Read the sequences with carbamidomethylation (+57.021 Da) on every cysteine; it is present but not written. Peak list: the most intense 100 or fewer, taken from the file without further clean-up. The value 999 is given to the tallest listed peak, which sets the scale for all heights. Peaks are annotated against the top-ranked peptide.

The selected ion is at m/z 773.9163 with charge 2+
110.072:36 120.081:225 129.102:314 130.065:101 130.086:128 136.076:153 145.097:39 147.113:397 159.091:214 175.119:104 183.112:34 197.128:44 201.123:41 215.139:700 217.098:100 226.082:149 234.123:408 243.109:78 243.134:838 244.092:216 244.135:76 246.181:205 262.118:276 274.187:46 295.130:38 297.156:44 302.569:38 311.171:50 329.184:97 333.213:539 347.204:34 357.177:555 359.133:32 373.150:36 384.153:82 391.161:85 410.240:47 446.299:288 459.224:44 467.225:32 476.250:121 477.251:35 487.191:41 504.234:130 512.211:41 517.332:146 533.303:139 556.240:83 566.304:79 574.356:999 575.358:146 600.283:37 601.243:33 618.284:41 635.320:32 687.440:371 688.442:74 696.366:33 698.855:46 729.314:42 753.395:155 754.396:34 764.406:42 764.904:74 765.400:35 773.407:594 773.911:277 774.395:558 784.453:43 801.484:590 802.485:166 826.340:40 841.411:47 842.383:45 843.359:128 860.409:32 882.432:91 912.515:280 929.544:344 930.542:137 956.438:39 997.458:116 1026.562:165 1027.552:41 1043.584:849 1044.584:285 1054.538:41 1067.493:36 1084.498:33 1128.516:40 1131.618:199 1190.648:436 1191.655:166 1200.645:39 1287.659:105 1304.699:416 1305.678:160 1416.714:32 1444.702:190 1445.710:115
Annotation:
| m/z | ion |
|---|---|
| 120.08 | Imm-F |
| 129.10 | y(1)-H2O+ |
| 130.09 | y(1)-NH3+ |
| 147.11 | y(1)+ |
| 183.11 | internal LS-H2O |
| 201.12 | internal LS |
| 215.14 | a(2)+ |
| 226.08 | internal EN-H2O |
| 234.12 | internal NF-CO |
| 243.11 | internal NQ |
| 243.13 | b(2)+ |
| 244.09 | internal EN |
| 244.14 | b(2)+ isotope |
| 246.18 | y(2)+ |
| 262.12 | internal NF |
| 329.18 | a(3)+ |
| 333.21 | y(3)+ |
| 357.18 | b(3)+ |
| 373.15 | internal ENF-H2O |
| 391.16 | internal ENF |
| 446.30 | y(4)+ |
| 517.33 | y(5)+ |
| 574.36 | y(6)+ |
| 575.36 | y(6)+ isotope |
| 600.28 | b(5)-H2O+ |
| 618.28 | b(5)+ |
| 687.44 | y(7)+ |
| 688.44 | y(7)+ isotope |
| 729.31 | b(6)-NH3+ |
| 764.90 | p-H2O++ |
| 765.40 | p-H2O++ isotope |
| 773.91 | p++ |
| 784.45 | y(8)-NH3+ |
| 801.48 | y(8)+ |
| 802.49 | y(8)+ isotope |
| 842.38 | b(7)-H2O+ |
| 843.36 | b(7)-NH3+ |
| 912.52 | y(9)-NH3+ |
| 929.54 | y(9)+ |
| 930.54 | y(9)+ isotope |
| 956.44 | b(8)-NH3+ |
| 1026.56 | y(10)-NH3+ |
| 1043.58 | y(10)+ |
| 1044.58 | y(10)+ isotope |
| 1084.50 | b(10)-NH3+ |
| 1190.65 | y(11)+ |
| 1191.66 | y(11)+ isotope |
| 1287.66 | y(12)-NH3+ |
| 1304.70 | y(12)+ |
| 1416.71 | y(13)-NH3+ |
Putative peptide: IENFNQNIGALSVK
Confidence in the match: near certain
Error: +1.9 ppm
Bond coverage: 12 of 13
Precursor neutral mass: 1545.818 Da
Order not fixed by the main ion series: I1-E2

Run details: The sample was digested using trypsin. Source instrument: Q Exactive HF.